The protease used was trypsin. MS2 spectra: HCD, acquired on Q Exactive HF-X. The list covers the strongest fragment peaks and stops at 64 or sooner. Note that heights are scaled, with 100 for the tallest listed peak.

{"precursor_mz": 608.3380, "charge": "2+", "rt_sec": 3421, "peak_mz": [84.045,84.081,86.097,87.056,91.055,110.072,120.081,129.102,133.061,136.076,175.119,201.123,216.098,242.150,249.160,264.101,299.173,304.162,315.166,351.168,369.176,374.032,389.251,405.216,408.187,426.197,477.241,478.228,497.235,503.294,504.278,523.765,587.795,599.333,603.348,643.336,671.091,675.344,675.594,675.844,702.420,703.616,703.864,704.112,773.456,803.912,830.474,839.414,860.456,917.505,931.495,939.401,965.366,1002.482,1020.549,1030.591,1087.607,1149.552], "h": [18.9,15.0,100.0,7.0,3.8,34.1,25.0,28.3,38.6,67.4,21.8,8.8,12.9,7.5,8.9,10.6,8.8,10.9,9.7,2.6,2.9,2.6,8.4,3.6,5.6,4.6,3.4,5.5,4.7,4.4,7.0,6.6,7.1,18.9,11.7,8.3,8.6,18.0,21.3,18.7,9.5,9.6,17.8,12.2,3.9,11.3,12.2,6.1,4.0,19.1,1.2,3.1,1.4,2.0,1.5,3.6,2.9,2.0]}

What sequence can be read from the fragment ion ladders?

From precursor m/z 608.3380 and charge 2+, the neutral mass comes to 1214.661 Da.

Beginning at water plus a proton (19.018), read the y ions from the C-terminus:
y1 175.119: +156.101 = R
y3 389.251: +214.132 = a gap, perhaps L/I + T
y4 504.278: +115.027 = D
y5 603.348: +99.070 = V
y6 702.420: +99.072 = V
y7 773.456: +71.036 = A
y8 830.474: +57.018 = G
y9 917.505: +87.031 = S
y10 1030.591: +113.086 = L/I
y11 1087.607: +57.016 = G
Gap between the last y ion and the whole peptide (MH+): 128.06 = Q

Combined: QGLSGAVVD[gap 214.132]R. These steps give only the mass of each gap. Any L could be I.

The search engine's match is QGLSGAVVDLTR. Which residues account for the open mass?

Gap 214.132 -> LT (214.132)
Peptide mass: 1214.662 Da (calculated).

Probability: 0.99
Peak identities: 84.045 = imm Q-NH3, 86.097 = imm L/I, 175.119 = y1, 216.098 = int(SGA), 299.173 = b3, 315.166 = int(GLSG), 369.176 = b4-NH3, 389.251 = y3, 426.197 = b5-NH3, 497.235 = b6-NH3, 504.278 = y4, 599.333 = parent-H2O++, 603.348 = y5, 702.420 = y6, 773.456 = y7, 830.474 = y8, 917.505 = y9, 1030.591 = y10, 1087.607 = y11